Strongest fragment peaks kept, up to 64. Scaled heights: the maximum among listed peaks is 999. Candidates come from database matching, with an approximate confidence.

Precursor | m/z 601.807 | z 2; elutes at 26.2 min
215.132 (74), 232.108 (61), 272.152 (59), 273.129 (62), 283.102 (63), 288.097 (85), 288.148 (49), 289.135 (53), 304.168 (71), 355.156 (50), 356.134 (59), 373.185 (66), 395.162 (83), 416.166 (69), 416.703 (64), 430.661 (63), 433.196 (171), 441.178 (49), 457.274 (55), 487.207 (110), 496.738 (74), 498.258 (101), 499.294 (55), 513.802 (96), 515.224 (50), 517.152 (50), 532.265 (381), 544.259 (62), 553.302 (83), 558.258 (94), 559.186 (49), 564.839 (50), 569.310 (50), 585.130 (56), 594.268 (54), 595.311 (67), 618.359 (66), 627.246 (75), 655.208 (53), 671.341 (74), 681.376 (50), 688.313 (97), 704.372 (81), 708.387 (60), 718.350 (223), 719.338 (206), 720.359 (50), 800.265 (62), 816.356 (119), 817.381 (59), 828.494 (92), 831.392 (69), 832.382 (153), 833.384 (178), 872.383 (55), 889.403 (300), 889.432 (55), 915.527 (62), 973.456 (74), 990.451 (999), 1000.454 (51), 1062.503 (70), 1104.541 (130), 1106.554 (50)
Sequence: VLTGNWVEER
Confidence: firm
Share of listed intensity explained: 34%
Cleavages seen: 5 of 9
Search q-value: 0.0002
Precursor neutral mass: 1201.599 Da
Stretches of unproven order: V1-L2, N5-W6, E8-R10
Annotated peaks:
y_3-17 416.166
y_3 433.196
y_4 532.265
b_6 671.341
y_6 832.382
y_7-17 872.383
y_7 889.403
y_8 990.451

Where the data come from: Experimental condition: organism: Macaca fascicularis; material: sperm. Digest: trypsin. Instrument used: timsTOF Pro.